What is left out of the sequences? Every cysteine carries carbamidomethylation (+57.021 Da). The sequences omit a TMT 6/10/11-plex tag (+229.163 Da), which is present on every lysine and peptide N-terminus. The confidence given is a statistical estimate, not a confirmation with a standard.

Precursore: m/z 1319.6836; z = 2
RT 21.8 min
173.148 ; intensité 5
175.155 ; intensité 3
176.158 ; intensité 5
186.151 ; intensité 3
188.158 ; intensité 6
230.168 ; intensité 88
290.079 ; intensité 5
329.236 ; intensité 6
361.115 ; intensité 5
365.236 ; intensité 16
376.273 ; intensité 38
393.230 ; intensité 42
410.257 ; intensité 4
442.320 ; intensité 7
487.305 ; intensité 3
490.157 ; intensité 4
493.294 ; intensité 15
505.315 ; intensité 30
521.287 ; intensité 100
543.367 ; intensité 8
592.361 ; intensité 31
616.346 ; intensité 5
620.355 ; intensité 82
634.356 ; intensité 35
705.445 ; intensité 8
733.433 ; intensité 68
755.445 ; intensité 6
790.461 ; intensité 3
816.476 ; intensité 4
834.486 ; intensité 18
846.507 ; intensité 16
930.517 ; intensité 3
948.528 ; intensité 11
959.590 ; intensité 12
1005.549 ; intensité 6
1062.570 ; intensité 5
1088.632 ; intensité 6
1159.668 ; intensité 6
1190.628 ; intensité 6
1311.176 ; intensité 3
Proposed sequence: YQVITNGGQCEAELIVEEK - confident
Mods: only the fixed ones
Formula: C109[13C]8H190N26[15N]2O38S
Theoretical neutral mass: 2637.3726 Da
Explained intensity: 92%
Neutral mass: 2637.353 Da
Labelled peaks: 230.168 (tag ion) | 290.079 (int CE) | 361.115 (int CEA) | 365.236 (a1+) | 376.273 (y1+) | 393.230 (b1+) | 487.305 (y2-H2O+) | 490.157 (int CEAE) | 493.294 (a2+) | 505.315 (y2+) | 521.287 (b2+) | 592.361 (a3+) | 616.346 (y3-H2O+) | 620.355 (b3+) | 634.356 (y3+) | 705.445 (a4+) | 733.433 (b4+) | 816.476 (b5-H2O+) | 834.486 (b5+) | 846.507 (y5+) | 930.517 (b6-H2O+) | 948.528 (b6+) | 959.590 (y6+) | 1005.549 (b7+) | 1062.570 (b8+) | 1088.632 (y7+) | 1159.668 (y8+) | 1190.628 (b9+) | 1311.176 (p-NH3++)

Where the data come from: Digestion protease: trypsin. The fragmentation method was HCD.